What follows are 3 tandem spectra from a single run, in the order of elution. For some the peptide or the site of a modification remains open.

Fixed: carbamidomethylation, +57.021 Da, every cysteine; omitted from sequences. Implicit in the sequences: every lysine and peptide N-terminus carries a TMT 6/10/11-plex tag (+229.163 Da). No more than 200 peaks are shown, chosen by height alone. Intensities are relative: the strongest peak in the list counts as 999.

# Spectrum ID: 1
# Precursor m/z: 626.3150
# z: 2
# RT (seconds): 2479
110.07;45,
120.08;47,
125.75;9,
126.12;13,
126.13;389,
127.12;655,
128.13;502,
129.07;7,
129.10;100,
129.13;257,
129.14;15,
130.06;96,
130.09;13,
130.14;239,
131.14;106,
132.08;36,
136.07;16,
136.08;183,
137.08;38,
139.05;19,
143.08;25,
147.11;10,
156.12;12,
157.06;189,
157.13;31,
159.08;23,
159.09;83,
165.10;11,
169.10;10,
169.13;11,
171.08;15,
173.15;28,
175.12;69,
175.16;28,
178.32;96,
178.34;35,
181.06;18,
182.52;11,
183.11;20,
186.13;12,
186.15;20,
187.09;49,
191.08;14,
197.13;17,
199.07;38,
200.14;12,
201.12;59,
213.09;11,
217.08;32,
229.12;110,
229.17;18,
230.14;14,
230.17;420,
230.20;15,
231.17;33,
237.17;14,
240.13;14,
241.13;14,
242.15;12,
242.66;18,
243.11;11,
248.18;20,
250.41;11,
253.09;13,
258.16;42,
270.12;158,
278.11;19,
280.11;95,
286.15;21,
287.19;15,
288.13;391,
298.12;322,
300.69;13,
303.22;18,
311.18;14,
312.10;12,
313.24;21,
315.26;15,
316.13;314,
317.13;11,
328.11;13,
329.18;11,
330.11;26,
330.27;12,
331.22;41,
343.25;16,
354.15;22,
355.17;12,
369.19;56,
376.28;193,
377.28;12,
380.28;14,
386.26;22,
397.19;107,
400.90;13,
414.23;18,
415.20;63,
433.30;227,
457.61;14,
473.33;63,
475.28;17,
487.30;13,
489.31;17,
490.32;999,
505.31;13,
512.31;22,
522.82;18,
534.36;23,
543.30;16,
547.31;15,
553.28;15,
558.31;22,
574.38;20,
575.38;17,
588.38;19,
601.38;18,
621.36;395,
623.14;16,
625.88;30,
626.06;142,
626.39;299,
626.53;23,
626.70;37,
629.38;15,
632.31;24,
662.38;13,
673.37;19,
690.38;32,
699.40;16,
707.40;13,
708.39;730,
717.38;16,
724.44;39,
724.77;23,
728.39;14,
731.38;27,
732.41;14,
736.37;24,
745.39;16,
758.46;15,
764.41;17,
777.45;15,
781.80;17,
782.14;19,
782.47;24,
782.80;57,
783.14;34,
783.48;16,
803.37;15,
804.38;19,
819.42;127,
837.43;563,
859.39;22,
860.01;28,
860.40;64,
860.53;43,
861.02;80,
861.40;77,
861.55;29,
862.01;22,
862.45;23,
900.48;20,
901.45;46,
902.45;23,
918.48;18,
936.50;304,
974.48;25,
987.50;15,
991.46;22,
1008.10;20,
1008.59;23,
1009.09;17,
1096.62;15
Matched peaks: -
Suggested sequence: none found

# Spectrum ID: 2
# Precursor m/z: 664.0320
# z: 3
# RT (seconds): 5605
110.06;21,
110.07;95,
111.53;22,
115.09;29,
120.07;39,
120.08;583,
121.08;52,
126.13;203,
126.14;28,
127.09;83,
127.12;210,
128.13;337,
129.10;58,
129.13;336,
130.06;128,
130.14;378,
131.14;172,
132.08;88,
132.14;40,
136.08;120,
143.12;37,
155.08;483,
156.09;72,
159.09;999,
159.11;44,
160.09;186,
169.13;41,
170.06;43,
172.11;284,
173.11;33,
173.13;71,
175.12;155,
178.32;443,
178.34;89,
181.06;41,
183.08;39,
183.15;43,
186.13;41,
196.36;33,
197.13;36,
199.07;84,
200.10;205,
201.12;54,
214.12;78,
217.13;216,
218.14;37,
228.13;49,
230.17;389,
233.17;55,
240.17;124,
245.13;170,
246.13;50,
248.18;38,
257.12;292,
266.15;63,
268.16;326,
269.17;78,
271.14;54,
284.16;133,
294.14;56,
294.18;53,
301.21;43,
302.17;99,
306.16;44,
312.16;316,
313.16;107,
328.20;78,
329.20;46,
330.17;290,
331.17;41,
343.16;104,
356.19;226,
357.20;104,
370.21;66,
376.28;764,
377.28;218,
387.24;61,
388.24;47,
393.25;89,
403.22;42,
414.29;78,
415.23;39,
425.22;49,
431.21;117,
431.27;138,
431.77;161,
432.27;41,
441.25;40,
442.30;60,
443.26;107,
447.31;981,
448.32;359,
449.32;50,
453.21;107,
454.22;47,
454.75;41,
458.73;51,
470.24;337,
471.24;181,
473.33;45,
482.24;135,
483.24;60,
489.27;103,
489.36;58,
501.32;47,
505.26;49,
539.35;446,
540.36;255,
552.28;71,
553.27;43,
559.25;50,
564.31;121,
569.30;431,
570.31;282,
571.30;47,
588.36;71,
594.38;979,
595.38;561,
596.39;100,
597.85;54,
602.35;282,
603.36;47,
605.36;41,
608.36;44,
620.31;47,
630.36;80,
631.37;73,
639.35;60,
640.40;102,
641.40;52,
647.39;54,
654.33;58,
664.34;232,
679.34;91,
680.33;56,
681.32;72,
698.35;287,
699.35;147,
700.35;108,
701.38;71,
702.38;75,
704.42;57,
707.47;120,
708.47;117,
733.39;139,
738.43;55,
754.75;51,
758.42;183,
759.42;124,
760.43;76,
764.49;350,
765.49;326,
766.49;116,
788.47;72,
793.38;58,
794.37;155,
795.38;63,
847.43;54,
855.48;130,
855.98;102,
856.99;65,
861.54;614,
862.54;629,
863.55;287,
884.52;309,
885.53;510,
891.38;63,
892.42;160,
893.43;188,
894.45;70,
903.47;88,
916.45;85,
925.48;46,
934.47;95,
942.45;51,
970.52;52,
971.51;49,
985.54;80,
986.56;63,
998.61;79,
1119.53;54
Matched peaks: -
Suggested sequence: none found

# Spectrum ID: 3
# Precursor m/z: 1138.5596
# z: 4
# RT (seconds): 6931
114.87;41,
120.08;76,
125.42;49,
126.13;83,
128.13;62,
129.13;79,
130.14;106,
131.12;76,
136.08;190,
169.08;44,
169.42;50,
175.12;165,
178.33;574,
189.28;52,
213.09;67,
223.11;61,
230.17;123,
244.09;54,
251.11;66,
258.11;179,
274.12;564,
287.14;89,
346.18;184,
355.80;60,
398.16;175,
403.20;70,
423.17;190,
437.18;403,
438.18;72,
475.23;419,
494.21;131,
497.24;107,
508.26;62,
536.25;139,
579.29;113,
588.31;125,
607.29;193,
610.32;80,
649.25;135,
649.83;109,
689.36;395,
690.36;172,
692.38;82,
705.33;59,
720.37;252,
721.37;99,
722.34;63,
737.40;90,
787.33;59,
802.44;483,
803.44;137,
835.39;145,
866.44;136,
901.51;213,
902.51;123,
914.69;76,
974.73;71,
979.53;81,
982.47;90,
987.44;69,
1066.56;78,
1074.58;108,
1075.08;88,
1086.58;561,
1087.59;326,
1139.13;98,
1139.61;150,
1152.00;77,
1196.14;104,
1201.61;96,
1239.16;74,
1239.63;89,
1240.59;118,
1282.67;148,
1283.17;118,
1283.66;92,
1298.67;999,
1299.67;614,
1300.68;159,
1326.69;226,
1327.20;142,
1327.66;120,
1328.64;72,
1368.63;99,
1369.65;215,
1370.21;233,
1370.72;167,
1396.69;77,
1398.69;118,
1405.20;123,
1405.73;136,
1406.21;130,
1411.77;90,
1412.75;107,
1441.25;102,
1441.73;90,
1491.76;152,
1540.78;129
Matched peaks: -
Suggested sequence: unidentified

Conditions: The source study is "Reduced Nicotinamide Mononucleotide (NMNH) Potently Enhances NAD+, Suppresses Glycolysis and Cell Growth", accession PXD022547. Sampled organism(s): Homo sapiens. The proteins underwent trypsin digestion. Run on Orbitrap Fusion Lumos, fragmented with HCD.